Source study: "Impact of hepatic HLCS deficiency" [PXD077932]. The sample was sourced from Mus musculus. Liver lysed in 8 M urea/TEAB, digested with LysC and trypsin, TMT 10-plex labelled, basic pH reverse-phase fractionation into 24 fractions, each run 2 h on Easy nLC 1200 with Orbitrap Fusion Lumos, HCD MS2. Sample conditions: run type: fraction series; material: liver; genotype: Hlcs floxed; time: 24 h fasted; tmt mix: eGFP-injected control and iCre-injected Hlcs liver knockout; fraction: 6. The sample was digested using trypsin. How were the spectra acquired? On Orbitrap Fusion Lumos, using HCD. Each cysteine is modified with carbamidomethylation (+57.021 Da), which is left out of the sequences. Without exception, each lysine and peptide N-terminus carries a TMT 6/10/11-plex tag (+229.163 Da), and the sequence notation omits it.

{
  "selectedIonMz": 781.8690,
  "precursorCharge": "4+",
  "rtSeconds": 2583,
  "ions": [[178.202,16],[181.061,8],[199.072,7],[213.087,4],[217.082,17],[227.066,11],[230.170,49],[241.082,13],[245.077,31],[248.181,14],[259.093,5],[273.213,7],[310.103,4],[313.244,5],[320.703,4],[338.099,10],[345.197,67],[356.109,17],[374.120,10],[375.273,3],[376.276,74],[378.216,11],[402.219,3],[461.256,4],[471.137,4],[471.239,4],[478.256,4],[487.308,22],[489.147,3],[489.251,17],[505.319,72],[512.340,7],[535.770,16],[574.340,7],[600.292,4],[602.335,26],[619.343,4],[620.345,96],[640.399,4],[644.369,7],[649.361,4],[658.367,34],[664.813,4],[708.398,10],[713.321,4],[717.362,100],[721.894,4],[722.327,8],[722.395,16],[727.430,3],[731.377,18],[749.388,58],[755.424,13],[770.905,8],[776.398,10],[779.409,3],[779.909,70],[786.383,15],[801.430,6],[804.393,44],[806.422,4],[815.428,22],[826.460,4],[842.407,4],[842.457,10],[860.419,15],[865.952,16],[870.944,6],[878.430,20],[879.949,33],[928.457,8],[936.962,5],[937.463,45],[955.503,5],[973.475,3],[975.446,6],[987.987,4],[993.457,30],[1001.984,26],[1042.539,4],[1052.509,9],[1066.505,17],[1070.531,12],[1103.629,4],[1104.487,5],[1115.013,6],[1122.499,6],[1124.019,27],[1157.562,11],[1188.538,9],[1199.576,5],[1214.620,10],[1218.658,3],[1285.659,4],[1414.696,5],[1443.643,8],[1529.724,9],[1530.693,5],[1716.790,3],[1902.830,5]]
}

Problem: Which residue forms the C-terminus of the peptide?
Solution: That is lysine (K).

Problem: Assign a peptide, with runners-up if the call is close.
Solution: N[+0.9840]GSLDSPGKQDAEDEEDEEDEK
Confidence: 99%

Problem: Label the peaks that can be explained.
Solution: y1 +K 376.276 | y2 +E 505.319 | y3 +D 620.345 | y4 +E 749.388 | y5 +E 878.430 | y6 +D 993.457 | y7 +E 1122.499 | b1 +N[+0.9840] 345.197 | b2 +G 402.219 | b3 +S 489.251 | b4 +L 602.335 | b5 +D 717.362 | b6 +S 804.393 | b9 2+ +PGK 658.367 | b10 2+ +Q 722.395 | b11 2+ +D 779.909 | b12 2+ +A 815.428 | b13 2+ +E 879.949 | b14 2+ +D 937.463 | b15 2+ +E 1001.984 | b16 2+ +E 1066.505 | b17 2+ +D 1124.019 | b18 2+ +E 1188.538 | y2-H2O 487.308 | y4-H2O 731.377 | y5-H2O 860.419 | y6-H2O 975.446 | y7-H2O 1104.487 | b3-H2O 471.239 | b6-H2O 786.383 | b9-H2O 2+ 649.361 | b11-H2O 2+ 770.905 | b12-H2O 2+ 806.422 | b13-H2O 2+ 870.944 | b14-H2O 2+ 928.457 | b17-H2O 2+ 1115.013 | a3 461.256 | a4 574.340 | a6 776.398 | internal ED-CO 217.082 | internal ED-H2O 227.066 | internal EE-H2O 241.082 | internal ED 245.077 | internal EE 259.093 | internal EDE-H2O 356.109 | internal EDE 374.120 | internal DEED 489.147 | internal PGK 512.340 | internal PGKQ 640.399 | internal PGKQD 755.424 | internal PGKQDA 826.460 | tag ion 230.170

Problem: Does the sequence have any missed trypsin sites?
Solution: 1 skipped, after K9.

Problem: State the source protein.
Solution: Nuclear migration protein nudC (Nudc, O35685), residues 134 to 155.

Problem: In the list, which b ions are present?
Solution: b1, b2, b3, b4, b5, b6, b9, b10, b11, b12, b13, b14, b15, b16, b17 and b18.